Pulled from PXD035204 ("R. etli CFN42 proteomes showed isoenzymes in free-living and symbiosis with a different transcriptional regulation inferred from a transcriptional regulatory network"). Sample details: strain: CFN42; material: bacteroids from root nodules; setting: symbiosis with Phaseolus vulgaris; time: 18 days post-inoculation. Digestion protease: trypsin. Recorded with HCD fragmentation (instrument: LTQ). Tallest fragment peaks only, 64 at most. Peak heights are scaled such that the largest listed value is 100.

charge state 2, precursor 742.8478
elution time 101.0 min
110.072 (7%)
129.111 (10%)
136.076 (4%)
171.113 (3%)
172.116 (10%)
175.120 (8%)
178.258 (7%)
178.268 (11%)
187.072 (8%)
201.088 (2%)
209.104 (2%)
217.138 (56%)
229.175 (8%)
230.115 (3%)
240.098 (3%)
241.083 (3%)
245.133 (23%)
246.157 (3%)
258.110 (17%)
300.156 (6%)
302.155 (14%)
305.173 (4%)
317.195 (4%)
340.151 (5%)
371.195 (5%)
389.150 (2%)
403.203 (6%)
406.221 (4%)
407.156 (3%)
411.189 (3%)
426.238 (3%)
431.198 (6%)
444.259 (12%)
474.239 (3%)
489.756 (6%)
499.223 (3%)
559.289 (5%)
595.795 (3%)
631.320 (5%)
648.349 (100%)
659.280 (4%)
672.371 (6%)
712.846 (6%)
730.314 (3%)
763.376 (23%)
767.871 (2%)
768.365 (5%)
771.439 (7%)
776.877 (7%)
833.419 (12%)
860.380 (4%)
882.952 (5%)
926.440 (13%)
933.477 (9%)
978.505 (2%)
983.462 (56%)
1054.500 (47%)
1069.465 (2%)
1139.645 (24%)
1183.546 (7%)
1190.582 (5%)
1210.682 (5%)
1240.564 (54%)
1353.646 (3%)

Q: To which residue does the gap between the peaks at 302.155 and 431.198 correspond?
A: Gap 129.043: glutamate (E), residue mass 129.043.

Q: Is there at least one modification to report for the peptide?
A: No, none to report.

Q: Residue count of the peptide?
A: Residue count: 14.

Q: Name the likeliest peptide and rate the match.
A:
1) MLGEAGYDPYAAAR 99%

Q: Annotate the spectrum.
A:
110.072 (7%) unknown
129.111 (10%) unknown
136.076 (4%) immonium Y
171.113 (3%) LG internal
172.116 (10%) unknown
175.120 (8%) y1+
178.258 (7%) unknown
178.268 (11%) unknown
187.072 (8%) GE internal
201.088 (2%) EA internal
209.104 (2%) unknown
217.138 (56%) a2+
229.175 (8%) unknown
230.115 (3%) unknown
240.098 (3%) GEA-H2O internal
241.083 (3%) unknown
245.133 (23%) b2+
246.157 (3%) y2+
258.110 (17%) GEA internal
300.156 (6%) LGE internal
302.155 (14%) b3+
305.173 (4%) unknown
317.195 (4%) y3+
340.151 (5%) unknown
371.195 (5%) LGEA internal
389.150 (2%) unknown
403.203 (6%) a4+
406.221 (4%) unknown
407.156 (3%) AGYD internal
411.189 (3%) unknown
426.238 (3%) unknown
431.198 (6%) b4+
444.259 (12%) unknown
474.239 (3%) PYAAA internal
489.756 (6%) unknown
499.223 (3%) unknown
559.289 (5%) unknown
595.795 (3%) unknown
631.320 (5%) y6-NH3+
648.349 (100%) y6+
659.280 (4%) unknown
672.371 (6%) unknown
712.846 (6%) unknown
730.314 (3%) unknown
763.376 (23%) y7+
767.871 (2%) unknown
768.365 (5%) unknown
771.439 (7%) unknown
776.877 (7%) unknown
833.419 (12%) unknown
860.380 (4%) unknown
882.952 (5%) unknown
926.440 (13%) y8+
933.477 (9%) unknown
978.505 (2%) unknown
983.462 (56%) y9+
1054.500 (47%) y10+
1069.465 (2%) unknown
1139.645 (24%) unknown
1183.546 (7%) y11+
1190.582 (5%) unknown
1210.682 (5%) unknown
1240.564 (54%) y12+
1353.646 (3%) y13+

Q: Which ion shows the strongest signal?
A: m/z 648.349 is due to y6+, that is, the last 6 residues (PYAAAR), charge 1+.